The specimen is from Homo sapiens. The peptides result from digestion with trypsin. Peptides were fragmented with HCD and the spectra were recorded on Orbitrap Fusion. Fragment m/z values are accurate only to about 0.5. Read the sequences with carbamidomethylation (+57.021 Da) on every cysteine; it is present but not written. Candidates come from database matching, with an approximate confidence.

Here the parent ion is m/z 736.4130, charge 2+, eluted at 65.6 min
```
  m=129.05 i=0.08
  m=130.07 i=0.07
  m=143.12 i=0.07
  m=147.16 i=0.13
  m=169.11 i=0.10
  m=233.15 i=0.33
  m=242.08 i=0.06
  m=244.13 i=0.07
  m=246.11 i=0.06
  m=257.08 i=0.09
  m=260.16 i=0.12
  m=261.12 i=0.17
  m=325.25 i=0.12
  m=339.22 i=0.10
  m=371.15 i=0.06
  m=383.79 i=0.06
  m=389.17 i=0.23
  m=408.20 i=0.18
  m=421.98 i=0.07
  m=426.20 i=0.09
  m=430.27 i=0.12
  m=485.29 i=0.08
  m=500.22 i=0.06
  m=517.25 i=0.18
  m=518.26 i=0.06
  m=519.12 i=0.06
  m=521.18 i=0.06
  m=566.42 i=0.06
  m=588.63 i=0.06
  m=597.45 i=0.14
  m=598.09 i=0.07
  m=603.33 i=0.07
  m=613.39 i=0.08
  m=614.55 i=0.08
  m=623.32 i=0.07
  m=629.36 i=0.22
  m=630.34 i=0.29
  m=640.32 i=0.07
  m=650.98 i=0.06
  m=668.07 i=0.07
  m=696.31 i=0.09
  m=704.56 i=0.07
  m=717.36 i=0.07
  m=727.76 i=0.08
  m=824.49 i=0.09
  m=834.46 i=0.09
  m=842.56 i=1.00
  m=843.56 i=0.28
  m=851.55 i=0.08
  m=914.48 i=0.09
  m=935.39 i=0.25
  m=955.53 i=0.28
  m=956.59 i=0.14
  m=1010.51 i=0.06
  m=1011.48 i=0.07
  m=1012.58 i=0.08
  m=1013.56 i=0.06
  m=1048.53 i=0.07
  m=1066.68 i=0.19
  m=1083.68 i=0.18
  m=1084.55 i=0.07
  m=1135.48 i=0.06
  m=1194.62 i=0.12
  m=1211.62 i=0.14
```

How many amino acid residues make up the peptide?
Peptide length = 13 residues.

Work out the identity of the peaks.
{"y1 +K": 147.16, "y2 +L": 260.16, "y4 +GL": 430.27, "y8": 842.56, "y9 +L": 955.53, "y10 +Q": 1083.68, "y11 +Q": 1211.62, "b2 +M(+15.99)L": 261.12, "b3 +Q": 389.17, "b4 +Q": 517.25, "y1-H2O": 129.05, "y2-H2O": 242.08, "y10-NH3": 1066.68, "y11-H2O(2+)": 597.45, "b2-NH3": 244.13, "b3-H2O": 371.15, "b4-NH3": 500.22, "a2": 233.15, "b5-NH3 or y6-NH3": 613.39, "b5 or y6": 630.34, "y8-H2O or b7-H2O": 824.49, "b11-H2O or y11-NH3": 1194.62, "b4 M+1": 518.26, "y8 M+1": 843.56, "y9 M+1": 956.59, "y10 M+1": 1084.55}

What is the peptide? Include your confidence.
1. M(+15.99)LQQLPDSIGLLK, probability 99%

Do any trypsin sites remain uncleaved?
There are none.

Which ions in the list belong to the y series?
y1, y2, y4, y8, y9, y10 and y11.

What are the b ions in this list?
b2, b3 and b4.